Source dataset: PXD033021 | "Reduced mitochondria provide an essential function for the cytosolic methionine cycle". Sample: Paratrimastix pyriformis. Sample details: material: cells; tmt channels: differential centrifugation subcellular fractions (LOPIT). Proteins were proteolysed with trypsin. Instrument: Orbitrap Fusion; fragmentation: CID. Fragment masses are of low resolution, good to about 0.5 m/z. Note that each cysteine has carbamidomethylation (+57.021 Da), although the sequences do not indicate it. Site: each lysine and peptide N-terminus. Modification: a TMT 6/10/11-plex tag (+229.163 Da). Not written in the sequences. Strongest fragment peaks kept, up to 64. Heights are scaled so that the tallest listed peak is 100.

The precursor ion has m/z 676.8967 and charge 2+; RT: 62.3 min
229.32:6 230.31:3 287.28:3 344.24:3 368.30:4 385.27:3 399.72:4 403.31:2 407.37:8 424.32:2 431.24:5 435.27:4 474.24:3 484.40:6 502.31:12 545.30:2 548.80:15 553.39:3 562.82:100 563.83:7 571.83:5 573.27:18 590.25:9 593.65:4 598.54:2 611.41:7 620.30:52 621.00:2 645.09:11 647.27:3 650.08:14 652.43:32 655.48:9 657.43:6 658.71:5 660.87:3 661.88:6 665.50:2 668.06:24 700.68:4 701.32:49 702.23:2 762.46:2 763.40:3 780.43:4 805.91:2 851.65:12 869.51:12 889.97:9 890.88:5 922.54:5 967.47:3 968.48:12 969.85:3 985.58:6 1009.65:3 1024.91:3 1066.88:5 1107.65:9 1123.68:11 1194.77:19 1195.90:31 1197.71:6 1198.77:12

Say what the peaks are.
229.32 is y2; 287.28 is b1; 344.24 is b2; 368.30 is y3-NH3; 385.27 is y3; 403.31 is a3; 431.24 is b3; 474.24 is a4; 502.31 is b4; 545.30 is a5; 562.82 is b10++; 573.27 is b5; 652.43 is y6; 668.06 is p-H2O++; 701.32 is b6; 702.23 is b6 isotope; 762.46 is y7-H2O; 763.40 is y7-NH3; 851.65 is y8; 869.51 is b8; 922.54 is y9; 968.48 is b9; 1009.65 is y10; 1107.65 is b10-NH3

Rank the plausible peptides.
1. GGSAAQPAVRPL: 99%

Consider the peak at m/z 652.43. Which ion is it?
It is y6 at m/z 652.43: the last 6 residues (PAVRPL), charge 1+.

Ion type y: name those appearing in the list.
y2, y3, y6, y8, y9 and y10.

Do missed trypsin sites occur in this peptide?
None were missed.